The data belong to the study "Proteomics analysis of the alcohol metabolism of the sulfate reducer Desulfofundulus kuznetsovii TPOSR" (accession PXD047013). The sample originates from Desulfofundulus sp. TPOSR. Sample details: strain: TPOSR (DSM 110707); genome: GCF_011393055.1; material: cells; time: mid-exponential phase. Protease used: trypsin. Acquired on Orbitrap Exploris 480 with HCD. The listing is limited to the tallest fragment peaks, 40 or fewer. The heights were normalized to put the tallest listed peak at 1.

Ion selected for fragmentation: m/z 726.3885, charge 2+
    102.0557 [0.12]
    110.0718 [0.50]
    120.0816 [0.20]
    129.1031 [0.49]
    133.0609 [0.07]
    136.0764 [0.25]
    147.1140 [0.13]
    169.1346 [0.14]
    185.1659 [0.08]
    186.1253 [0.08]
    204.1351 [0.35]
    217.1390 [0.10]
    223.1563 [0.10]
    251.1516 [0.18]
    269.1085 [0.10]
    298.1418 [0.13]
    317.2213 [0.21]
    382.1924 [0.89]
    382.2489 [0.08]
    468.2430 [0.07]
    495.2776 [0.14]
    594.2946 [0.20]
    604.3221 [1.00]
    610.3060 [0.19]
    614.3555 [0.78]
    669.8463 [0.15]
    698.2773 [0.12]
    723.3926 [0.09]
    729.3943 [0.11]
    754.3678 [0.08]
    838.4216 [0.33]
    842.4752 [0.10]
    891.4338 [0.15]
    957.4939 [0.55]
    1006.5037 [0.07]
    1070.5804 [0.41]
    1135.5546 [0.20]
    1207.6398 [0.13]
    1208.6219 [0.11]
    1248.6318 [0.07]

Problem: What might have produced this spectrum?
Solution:
- IMHIDIDPAEIGK, near certain

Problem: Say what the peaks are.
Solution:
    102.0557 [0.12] imm. E
    110.0718 [0.50] imm. H
    120.0816 [0.20] unknown
    129.1031 [0.49] y1-H2O
    133.0609 [0.07] unknown
    136.0764 [0.25] unknown
    147.1140 [0.13] y1
    169.1346 [0.14] unknown
    185.1659 [0.08] unknown
    186.1253 [0.08] y2-H2O
    204.1351 [0.35] y2
    217.1390 [0.10] a2
    223.1563 [0.10] internal HI-CO
    251.1516 [0.18] internal HI
    269.1085 [0.10] internal MH
    298.1418 [0.13] internal PAE
    317.2213 [0.21] y3
    382.1924 [0.89] b3
    382.2489 [0.08] unknown
    468.2430 [0.07] b8²⁺
    495.2776 [0.14] b4
    594.2946 [0.20] unknown
    604.3221 [1.00] y11²⁺
    610.3060 [0.19] b5
    614.3555 [0.78] y6
    669.8463 [0.15] y12²⁺
    698.2773 [0.12] unknown
    723.3926 [0.09] b6
    729.3943 [0.11] y7
    754.3678 [0.08] unknown
    838.4216 [0.33] b7
    842.4752 [0.10] y8
    891.4338 [0.15] unknown
    957.4939 [0.55] y9
    1006.5037 [0.07] b9
    1070.5804 [0.41] y10
    1135.5546 [0.20] b10
    1207.6398 [0.13] y11
    1208.6219 [0.11] unknown
    1248.6318 [0.07] b11

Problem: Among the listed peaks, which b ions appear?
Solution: b3, b4, b5, b6, b7, b8, b9, b10 and b11.

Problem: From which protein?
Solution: Acetolactate synthase (SAMN02745219_01104, A0A1M6E5E3, Desulfofundulus thermosubterraneus), residues 296 to 308.

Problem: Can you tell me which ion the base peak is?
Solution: The peak at m/z 604.3221 is assigned to y11²⁺, which represents the last 11 residues (HIDIDPAEIGK), charge 2+.